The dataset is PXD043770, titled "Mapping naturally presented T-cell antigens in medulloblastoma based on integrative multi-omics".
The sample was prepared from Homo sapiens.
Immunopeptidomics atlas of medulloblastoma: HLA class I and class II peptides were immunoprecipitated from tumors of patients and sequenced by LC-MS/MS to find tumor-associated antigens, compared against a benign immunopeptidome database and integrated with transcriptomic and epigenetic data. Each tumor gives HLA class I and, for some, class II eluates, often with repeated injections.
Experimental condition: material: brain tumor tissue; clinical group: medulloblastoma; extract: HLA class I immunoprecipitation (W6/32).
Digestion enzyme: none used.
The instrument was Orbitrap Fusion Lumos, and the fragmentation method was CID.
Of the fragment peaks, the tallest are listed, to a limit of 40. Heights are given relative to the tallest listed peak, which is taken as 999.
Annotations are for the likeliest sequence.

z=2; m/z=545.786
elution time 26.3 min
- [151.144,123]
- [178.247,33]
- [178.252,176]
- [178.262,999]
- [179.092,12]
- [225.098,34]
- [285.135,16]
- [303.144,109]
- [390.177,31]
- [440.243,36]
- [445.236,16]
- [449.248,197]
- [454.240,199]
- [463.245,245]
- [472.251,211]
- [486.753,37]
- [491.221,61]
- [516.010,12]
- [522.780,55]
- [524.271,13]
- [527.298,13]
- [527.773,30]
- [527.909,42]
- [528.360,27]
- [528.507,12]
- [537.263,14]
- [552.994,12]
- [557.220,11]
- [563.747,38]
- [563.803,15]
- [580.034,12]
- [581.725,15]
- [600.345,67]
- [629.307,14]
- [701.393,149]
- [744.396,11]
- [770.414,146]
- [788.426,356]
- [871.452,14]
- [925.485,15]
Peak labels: 788.426: b7, 463.245: b8 2+, 454.240: b8-H2O 2+, 701.393: b6, 770.414: b7-H2O, 303.144: y2, 600.345: b5, 491.221: y4, 390.177: y3, 285.135: y2-H2O, 925.485: b8
First choice: RQTTITSHF 75% / VRDTKTSHF 5%
Different peptides fit this precursor.